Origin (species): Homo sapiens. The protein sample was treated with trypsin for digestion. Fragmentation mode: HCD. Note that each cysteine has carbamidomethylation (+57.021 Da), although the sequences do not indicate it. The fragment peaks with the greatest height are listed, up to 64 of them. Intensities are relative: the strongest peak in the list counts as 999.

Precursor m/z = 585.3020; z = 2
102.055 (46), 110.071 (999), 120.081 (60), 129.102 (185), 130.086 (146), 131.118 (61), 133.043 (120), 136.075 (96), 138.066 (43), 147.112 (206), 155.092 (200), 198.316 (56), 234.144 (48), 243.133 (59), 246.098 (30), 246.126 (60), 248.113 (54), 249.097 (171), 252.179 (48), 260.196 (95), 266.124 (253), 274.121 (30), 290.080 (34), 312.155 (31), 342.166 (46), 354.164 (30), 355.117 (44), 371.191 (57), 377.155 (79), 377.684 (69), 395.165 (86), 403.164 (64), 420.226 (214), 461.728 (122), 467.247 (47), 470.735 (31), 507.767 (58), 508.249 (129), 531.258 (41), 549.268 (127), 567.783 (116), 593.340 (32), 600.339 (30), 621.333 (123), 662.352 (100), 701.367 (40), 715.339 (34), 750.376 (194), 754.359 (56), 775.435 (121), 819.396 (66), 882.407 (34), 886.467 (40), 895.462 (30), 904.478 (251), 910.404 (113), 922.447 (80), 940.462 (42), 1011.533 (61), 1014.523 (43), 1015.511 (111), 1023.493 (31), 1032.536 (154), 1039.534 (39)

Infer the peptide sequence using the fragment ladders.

The 2+ precursor at m/z 585.3020 corresponds to a neutral mass of 1168.589 Da.

y-ion series, C-terminus onward, starting at 19.018 (water plus a proton):
y1 147.112: +128.094 = K
y2 260.196: +113.084 = L/I
y3 420.226: +160.030 = C(+57.02)
y4 549.268: +129.042 = E
y5 662.352: +113.084 = L/I
y6 775.435: +113.083 = L/I
y7 904.478: +129.043 = E
y8 1032.536: +128.058 = Q
From the last y ion to the whole peptide (MH+): 137.06 = H

Reading the b ions from the N-terminus, with a proton (1.007) as the start:
b2 266.124: +265.117 = maybe H + Q; order not shown
b3 395.165: +129.041 = E
b4 508.249: +113.084 = L/I
b5 621.333: +113.084 = L/I
b6 750.376: +129.043 = E
b7 910.404: +160.028 = C(+57.02)
b8 1023.493: +113.089 = L/I
Going from the last b ion to the whole peptide (MH+ minus water): 128.09 = K

HQELLECLK, calculated mass 1168.591 Da, is the peptide that was matched. The steps do not tell L from I, so the letters chosen there are not shown by the ladders.

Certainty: confident
What each peak is: {"immonium E": 102.055, "immonium H": 110.071, "y1-H2O": 129.102, "y1-NH3": 130.086, "immonium C(cam)": 133.043, "y1": 147.112, "internal EL": 243.133, "internal CL-CO": 246.126, "b2-H2O": 248.113, "b2-NH3": 249.097, "y2": 260.196, "b2": 266.124, "internal CL": 274.121, "internal EC": 290.080, "internal QEL": 371.191, "b3-H2O": 377.155, "b3": 395.165, "internal LEC": 403.164, "y3": 420.226, "y8-H2O++": 507.767, "b4": 508.249, "y4-H2O": 531.258, "y4": 549.268, "a5": 593.340, "b5": 621.333, "y5": 662.352, "b6": 750.376, "y6": 775.435, "a7": 882.407, "y7-H2O": 886.467, "y7": 904.478, "b7": 910.404, "y8-H2O": 1014.523, "y8-NH3": 1015.511, "b8": 1023.493, "y8": 1032.536}